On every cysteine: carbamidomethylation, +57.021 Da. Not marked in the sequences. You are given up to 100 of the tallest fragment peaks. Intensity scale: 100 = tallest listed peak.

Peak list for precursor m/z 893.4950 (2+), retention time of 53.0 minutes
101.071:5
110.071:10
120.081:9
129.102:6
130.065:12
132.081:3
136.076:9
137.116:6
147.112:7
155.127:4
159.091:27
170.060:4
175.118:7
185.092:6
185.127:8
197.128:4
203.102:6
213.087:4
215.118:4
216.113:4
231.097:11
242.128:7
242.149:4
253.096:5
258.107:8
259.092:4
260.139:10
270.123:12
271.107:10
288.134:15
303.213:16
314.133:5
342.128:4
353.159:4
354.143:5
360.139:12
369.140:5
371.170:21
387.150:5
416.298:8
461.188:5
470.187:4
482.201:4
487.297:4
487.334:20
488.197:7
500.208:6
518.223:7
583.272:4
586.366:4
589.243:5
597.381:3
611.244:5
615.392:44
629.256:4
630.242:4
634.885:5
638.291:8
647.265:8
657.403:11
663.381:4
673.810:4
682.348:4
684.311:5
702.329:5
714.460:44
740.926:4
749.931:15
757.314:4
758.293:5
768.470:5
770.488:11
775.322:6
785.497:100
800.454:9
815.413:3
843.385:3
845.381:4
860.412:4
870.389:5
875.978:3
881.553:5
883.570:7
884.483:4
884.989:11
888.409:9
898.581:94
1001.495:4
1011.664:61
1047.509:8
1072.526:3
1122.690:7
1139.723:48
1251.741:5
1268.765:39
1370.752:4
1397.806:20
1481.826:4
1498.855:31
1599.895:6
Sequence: WTTEEQLLAVQAIRK
Match probability: 0.99
Runners-up: none
Modifications: none
Chemical formula: C80H132N22O24
Calculated mass: 1784.9785 Da
Precursor error: -1.7 ppm
Backbone bonds with an ion: 14 of 14
Source protein: REST corepressor 1 (RCOR1, Q9UKL0)
Position in protein: 386-400
Species: Homo sapiens
Observed mass: 1784.975 Da
Peak labels: Q immonium (101.071), y1-H2O (129.102), y1 (147.112), W immonium (159.091), int. TT-H2O (185.092), int. LA (185.127), int. TT (203.102), int. TE-H2O (213.087), int. TE (231.097), int. QL (242.149), int. EQ (258.107), int. EE (259.092), a2 (260.139), b2-H2O (270.123), b2 (288.134), y2 (303.213), int. TEE-H2O (342.128), int. TEE (360.139), int. EEQ-H2O (369.140), b3-H2O (371.170), int. EEQ (387.150), y3 (416.298), int. TTEE (461.188), y4 (487.334), int. TEEQ (488.197), b4-H2O (500.208), b4 (518.223), y5 (615.392), b5-H2O (629.256), y11++ (634.885), b5 (647.265), y6 (714.460), y13-H2O++ (740.926), y13++ (749.931), b6-H2O (757.314), b6-NH3 (758.293), y7-NH3 (768.470), b6 (775.322), y7 (785.497), y14++ (800.454), a7 (860.412), b7-H2O (870.389), y8-NH3 (881.553), precursor-H2O++ (884.483), precursor-NH3++ (884.989), b7 (888.409), y8 (898.581), b8 (1001.495), y9 (1011.664), b9 (1072.526), y10-NH3 (1122.690), y10 (1139.723), y11-NH3 (1251.741), y11 (1268.765), y12 (1397.806), y13-NH3 (1481.826), y13 (1498.855), y14 (1599.895)

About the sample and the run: The material is from Homo sapiens. Experimental condition: strain: HEK293; material: cells; extract: total proteome; method: SILAC labelling; fraction: 02. enzyme=trypsin. Fragmentation = HCD.